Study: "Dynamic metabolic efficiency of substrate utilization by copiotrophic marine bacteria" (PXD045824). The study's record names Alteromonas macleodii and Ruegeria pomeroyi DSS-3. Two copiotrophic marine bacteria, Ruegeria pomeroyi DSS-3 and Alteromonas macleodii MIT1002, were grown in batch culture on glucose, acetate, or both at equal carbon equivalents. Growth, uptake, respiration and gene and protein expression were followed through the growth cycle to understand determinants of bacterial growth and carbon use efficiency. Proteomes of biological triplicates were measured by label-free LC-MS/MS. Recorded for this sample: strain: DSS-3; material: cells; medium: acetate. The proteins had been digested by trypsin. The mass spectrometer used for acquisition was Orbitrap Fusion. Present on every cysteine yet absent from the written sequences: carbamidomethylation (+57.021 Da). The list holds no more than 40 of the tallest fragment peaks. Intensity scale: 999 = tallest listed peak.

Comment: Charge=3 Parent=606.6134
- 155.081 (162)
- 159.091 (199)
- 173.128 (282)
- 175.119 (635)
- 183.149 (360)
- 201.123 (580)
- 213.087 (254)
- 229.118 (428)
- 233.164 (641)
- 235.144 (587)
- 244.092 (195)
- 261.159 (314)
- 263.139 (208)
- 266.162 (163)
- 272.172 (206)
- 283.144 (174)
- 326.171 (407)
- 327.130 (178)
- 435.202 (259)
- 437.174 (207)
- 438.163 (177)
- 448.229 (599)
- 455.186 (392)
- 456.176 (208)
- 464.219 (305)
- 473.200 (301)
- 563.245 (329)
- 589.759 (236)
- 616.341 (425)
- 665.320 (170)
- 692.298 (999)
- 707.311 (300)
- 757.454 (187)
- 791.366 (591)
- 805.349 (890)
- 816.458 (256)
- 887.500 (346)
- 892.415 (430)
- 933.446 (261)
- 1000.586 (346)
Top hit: QADGTPIDQTVEDSWR
Est. probability: 90%
Close rivals: none found
PTMs: none | Intensity explained: 36% | Bonds covered: 6 of 15 | Source protein: Vitamin B12-dependent ribonucleotide reductase (SPO3194, Q5LNK9) | Observed mass: 1816.818 Da
Annotation: 159.091 -> imm. W | 175.119 -> y1 | 244.092 -> int. ADG | 326.171 -> int. PID | 448.229 -> y3 | 455.186 -> b5-18 | 456.176 -> b5-17 | 473.200 -> b5 | 665.320 -> b7-18 | 692.298 -> y5 | 791.366 -> y6 | 892.415 -> y7